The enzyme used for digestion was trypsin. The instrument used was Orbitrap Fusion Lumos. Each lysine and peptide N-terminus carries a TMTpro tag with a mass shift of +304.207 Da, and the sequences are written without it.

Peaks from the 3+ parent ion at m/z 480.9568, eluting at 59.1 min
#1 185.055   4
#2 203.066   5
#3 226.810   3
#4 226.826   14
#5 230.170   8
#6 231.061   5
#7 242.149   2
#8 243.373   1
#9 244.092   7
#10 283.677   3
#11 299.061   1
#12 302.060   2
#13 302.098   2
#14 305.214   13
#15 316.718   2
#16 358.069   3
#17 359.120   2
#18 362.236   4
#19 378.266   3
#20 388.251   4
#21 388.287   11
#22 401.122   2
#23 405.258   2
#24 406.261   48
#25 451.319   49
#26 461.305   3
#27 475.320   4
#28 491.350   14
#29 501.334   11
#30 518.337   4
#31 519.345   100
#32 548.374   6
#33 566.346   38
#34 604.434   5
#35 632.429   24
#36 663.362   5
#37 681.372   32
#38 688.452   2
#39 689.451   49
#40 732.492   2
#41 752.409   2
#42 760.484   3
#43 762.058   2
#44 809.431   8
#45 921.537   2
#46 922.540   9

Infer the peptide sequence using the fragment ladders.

The 3+ precursor ion, m/z 480.9568, has neutral mass 1439.849 Da.

y ions, from the C-terminus, starting at water plus a proton (19.018):
y1 451.319: +432.301 = K(+304.21)
y2 566.346: +115.027 = D
y3 681.372: +115.026 = D
y4 752.409: +71.037 = A
y5 809.431: +57.022 = G
MH+ - last y ion: 631.42 = a stretch that the mass alone does not identify

b fragments, read from the N-terminus, starting with one proton (1.007):
b1 406.261: +405.254 = T with the terminal +304.21
b2 519.345: +113.084 = L/I
b3 632.429: +113.084 = L/I
b4 689.451: +57.022 = G
b5 760.484: +71.033 = A
How far from the last b ion to MH+ minus water? 662.36 = a stretch that the mass alone does not identify

Peptide match TLLGADDK; calc. mass 1439.848 Da. The ladders do not distinguish L from I.

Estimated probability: 0.99
Fragment assignments: {"b2": 519.345, "b4": 689.451, "y1": 451.319, "b1": 406.261, "y2": 566.346, "y3": 681.372, "b3": 632.429, "a2": 491.350, "tag ion": 305.214, "b2-H2O": 501.334, "y5": 809.431, "int(GAD)": 244.092, "y3-H2O": 663.362, "a3": 604.434, "int(DD)": 231.061, "int(DD-CO)": 203.066, "y2^2": 283.677, "b5": 760.484, "a1": 378.266, "y4": 752.409, "a5": 732.492, "int(GADD)": 359.120, "int(ADD)": 302.098, "int(LGA)": 242.149}